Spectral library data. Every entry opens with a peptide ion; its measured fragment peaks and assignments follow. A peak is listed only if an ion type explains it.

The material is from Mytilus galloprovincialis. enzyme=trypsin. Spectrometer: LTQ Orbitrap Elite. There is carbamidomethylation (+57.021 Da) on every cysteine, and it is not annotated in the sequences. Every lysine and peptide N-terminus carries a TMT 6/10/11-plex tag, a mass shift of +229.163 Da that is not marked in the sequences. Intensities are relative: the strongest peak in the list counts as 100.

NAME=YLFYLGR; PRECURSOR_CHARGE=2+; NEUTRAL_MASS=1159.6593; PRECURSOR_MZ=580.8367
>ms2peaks
x: 112.087; rel_int: 8; assignment: immonium R-NH3 / x: 120.081; rel_int: 39; assignment: immonium F / x: 136.076; rel_int: 74; assignment: immonium Y /
x: 158.092; rel_int: 23; assignment: y1-NH3 / x: 175.119; rel_int: 60; assignment: y1 / x: 215.114; rel_int: 19; assignment: y2-NH3 /
x: 230.170; rel_int: 100; assignment: whole tag / x: 232.140; rel_int: 15; assignment: y2 / x: 328.198; rel_int: 16; assignment: y3-NH3 /
x: 345.224; rel_int: 9; assignment: y3 / x: 365.239; rel_int: 20; assignment: a1 / x: 393.233; rel_int: 48; assignment: b1 /
x: 424.223; rel_int: 19; assignment: LFY internal / x: 478.324; rel_int: 12; assignment: a2 / x: 506.317; rel_int: 63; assignment: b2 /
x: 508.287; rel_int: 10; assignment: y4 / x: 625.391; rel_int: 14; assignment: a3 / x: 653.386; rel_int: 76; assignment: b3 /
x: 655.356; rel_int: 21; assignment: y5 / x: 768.440; rel_int: 18; assignment: y6 / x: 788.454; rel_int: 16; assignment: a4 /
x: 816.451; rel_int: 25; assignment: b4
P(correct): 99%

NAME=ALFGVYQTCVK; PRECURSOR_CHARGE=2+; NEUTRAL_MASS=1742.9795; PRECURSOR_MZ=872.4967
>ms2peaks
x: 120.081; rel_int: 7; assignment: immonium F / x: 133.043; rel_int: 4; assignment: immonium C(cam) / x: 136.076; rel_int: 15; assignment: immonium Y /
x: 230.170; rel_int: 100; assignment: whole tag / x: 273.212; rel_int: 30; assignment: a1 / x: 301.207; rel_int: 52; assignment: b1 /
x: 376.275; rel_int: 24; assignment: y1 / x: 386.297; rel_int: 17; assignment: a2 / x: 414.291; rel_int: 35; assignment: b2 /
x: 475.345; rel_int: 11; assignment: y2 / x: 533.364; rel_int: 6; assignment: a3 / x: 561.358; rel_int: 11; assignment: b3 /
x: 618.382; rel_int: 46; assignment: b4 / x: 635.374; rel_int: 9; assignment: y3 / x: 689.454; rel_int: 25; assignment: a5 /
x: 717.450; rel_int: 27; assignment: b5 / x: 736.423; rel_int: 11; assignment: y4 / x: 864.481; rel_int: 8; assignment: y5 /
x: 880.511; rel_int: 10; assignment: b6 / x: 1027.541; rel_int: 10; assignment: y6 / x: 1183.623; rel_int: 7; assignment: y8
P(correct): 99%